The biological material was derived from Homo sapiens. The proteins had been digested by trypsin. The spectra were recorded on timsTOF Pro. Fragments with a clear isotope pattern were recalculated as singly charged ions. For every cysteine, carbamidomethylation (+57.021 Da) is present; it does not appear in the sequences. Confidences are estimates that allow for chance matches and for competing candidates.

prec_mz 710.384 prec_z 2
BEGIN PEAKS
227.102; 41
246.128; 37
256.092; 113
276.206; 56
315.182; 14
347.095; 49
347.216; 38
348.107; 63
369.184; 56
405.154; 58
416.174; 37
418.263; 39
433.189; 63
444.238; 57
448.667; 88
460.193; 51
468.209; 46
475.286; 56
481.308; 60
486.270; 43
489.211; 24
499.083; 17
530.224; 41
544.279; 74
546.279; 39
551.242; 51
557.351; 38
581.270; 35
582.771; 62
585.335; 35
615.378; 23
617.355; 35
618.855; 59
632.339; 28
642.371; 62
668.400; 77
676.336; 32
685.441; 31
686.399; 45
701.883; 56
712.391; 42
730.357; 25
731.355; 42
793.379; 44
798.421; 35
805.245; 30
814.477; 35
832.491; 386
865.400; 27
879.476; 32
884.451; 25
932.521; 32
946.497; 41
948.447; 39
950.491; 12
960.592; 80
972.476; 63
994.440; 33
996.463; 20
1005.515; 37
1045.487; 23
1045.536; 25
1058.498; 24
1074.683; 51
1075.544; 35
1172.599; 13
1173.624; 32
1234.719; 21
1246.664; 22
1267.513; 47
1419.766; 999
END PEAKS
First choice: GQ[Deamidated]CIKPLFGAVTK
Match confidence: 98%
PTMs: deamidation on Q2 | Monoisotopic mass: 1418.7592 Da | Bond coverage: 8 of 12 | Measured neutral mass: 1418.753 Da
Peak identities: 347.095 b3 | 418.263 y4 | 460.193 b4 | 475.286 y5 | 617.355 y11++ | 701.883 precursor-NH3++ | 798.421 b7 | 814.477 y8-H2O | 832.491 y8 | 960.592 y9 | 1172.599 b11 | 1419.766 precursor